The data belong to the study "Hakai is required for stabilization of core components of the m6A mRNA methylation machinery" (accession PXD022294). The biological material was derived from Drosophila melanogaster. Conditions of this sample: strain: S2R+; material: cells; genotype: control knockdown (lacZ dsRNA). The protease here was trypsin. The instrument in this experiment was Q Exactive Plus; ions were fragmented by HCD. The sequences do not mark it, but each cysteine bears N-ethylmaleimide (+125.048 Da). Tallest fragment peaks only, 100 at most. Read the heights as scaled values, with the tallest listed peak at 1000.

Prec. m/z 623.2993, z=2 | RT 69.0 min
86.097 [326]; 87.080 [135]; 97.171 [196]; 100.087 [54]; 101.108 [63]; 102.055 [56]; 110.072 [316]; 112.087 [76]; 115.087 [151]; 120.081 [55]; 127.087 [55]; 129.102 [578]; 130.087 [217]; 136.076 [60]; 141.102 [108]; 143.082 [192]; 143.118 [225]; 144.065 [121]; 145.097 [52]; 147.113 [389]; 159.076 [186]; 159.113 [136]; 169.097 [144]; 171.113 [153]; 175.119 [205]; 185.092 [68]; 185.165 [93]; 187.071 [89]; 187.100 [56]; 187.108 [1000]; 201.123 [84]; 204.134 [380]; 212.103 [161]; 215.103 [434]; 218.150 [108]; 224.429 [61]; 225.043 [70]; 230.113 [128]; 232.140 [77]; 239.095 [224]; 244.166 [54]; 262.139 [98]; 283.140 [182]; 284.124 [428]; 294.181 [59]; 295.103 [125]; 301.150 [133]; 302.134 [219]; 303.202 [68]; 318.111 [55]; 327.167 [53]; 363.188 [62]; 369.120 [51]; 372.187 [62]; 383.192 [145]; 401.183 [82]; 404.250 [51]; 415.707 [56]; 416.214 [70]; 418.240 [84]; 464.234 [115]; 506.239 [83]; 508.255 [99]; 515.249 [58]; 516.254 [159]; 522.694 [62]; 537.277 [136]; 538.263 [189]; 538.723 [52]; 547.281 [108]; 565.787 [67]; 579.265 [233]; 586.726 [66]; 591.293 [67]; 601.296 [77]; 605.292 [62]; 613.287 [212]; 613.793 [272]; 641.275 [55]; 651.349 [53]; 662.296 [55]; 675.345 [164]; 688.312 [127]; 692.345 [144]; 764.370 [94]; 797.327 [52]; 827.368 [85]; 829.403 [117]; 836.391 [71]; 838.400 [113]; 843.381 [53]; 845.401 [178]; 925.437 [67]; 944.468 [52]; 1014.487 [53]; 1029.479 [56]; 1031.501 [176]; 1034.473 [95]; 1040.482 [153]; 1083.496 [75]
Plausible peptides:
1. DVSVH(ox)IDTTDK (0.75)
Observed mass: 1244.584 Da
Assigned peaks: y1 147.113; y2 262.139; y3 363.188; y4 464.234; y5 579.265; y6 692.345; y7 845.401; y8 944.468; y9 1031.501; y9^2 516.254; y10^2 565.787; b2 215.103; b3 302.134; y1-H2O 129.102; y1-NH3 130.087; b3-H2O 284.124; b4-H2O 383.192; a2 187.108; immonium L/I 86.097; immonium K 101.108; immonium H 110.072